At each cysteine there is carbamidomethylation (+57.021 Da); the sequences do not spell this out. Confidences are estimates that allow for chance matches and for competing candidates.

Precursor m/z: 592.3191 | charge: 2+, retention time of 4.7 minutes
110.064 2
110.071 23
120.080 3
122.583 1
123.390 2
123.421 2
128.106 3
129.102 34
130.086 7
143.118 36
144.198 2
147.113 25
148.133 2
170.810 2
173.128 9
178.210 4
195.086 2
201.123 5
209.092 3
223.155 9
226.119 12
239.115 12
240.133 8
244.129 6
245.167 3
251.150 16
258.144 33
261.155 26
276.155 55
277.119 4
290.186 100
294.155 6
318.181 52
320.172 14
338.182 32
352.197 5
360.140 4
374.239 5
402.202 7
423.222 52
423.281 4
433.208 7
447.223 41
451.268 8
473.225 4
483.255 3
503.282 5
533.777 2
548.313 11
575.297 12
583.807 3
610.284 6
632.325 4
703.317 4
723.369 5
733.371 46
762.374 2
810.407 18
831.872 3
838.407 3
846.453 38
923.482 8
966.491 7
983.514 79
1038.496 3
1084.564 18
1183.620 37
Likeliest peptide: VTHLTEELNK (near certain, 99%)
Backbone bonds with an ion: 9 of 9
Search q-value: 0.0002
Neutral mass: 1182.624 Da
Order not fixed by the main ion series: none
What each peak is: 983.514 -> y8 | 733.371 -> y6 | 846.453 -> y7 | 129.102 -> y1-18 | 338.182 -> b3 | 261.155 -> y2 | 147.113 -> y1 | 110.071 -> Imm-H | 1084.564 -> y9 | 320.172 -> b3-18 | 173.128 -> a2 | 451.268 -> b4 | 923.482 -> b8 | 130.086 -> y1-17 | 966.491 -> y8-17 | 244.129 -> y2-17 | 352.197 -> THL internal | 503.282 -> y4 | 374.239 -> y3 | 201.123 -> b2 | 473.225 -> LTEE internal | 360.140 -> TEE internal | 632.325 -> y5 | 583.807 -> p-17^2 | 483.255 -> y8-18^2 | 533.777 -> y9-18^2

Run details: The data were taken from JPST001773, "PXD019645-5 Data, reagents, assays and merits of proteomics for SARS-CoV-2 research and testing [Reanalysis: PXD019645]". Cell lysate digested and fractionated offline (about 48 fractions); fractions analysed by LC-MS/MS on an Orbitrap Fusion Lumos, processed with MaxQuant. Digestion: trypsin. The mass spectrometer was Orbitrap Fusion Lumos.